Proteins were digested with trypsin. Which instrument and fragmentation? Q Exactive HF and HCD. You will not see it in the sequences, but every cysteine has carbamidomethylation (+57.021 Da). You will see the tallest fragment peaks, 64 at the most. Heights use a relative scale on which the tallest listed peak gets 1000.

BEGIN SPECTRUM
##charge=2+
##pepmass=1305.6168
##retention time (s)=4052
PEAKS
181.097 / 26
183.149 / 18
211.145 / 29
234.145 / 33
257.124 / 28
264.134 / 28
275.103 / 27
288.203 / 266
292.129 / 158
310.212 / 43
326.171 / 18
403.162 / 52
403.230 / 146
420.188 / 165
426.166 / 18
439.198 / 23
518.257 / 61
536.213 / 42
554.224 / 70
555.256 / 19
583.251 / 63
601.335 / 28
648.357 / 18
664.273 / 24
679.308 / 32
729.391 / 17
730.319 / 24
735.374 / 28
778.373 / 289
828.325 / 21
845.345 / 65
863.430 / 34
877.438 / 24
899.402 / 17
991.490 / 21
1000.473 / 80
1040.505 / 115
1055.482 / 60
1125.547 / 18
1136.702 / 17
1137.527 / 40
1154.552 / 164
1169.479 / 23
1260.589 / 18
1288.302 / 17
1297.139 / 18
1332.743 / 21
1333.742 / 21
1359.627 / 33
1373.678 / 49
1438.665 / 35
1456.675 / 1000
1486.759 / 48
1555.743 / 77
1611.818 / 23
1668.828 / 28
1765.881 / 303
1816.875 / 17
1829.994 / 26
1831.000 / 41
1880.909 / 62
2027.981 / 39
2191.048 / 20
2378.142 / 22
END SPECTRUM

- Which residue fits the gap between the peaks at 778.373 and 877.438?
  The gap equals 99.065 and corresponds to valine (V), which has a residue mass of 99.068.

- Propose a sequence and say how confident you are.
    YQQYFDPLVPGFDYVPYN(deam)DIR (confidence 99%)

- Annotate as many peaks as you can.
  183.149 [int PL-CO] | 211.145 [int PL] | 257.124 [int QQ] | 264.134 [a2] | 275.103 [b2-NH3] | 288.203 [y2] | 292.129 [b2] | 310.212 [int PLV] | 326.171 [int DPL] | 403.162 [b3-NH3] | 403.230 [y3] | 420.188 [b3] | 426.166 [int YFD] | 439.198 [int QYF] | 518.257 [y4] | 554.224 [int QYFD] | 555.256 [a4] | 583.251 [b4] | 679.308 [int PGFDYV] | 730.319 [b5] | 778.373 [y6] | 828.325 [b6-NH3] | 845.345 [b6] | 877.438 [y7] | 1040.505 [y8] | 1055.482 [b8] | 1137.527 [b9-NH3] | 1154.552 [b9] | 1359.627 [y11] | 1438.665 [b12-NH3] | 1456.675 [y12] | 1555.743 [y13] | 1668.828 [y14] | 1765.881 [y15] | 1880.909 [y16] | 2027.981 [y17] | 2191.048 [y18]

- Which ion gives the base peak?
  m/z 1456.675 is due to y12, that is, the last 12 residues (PGFDYVPYNDIR), charge 1+.

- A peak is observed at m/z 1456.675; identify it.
  m/z 1456.675: y12, the last 12 residues (PGFDYVPYNDIR), charge 1+.

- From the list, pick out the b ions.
  b2, b3, b4, b5, b6, b8 and b9.

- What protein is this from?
  Acetylornithine aminotransferase (argD, P73133), residues 176 to 196.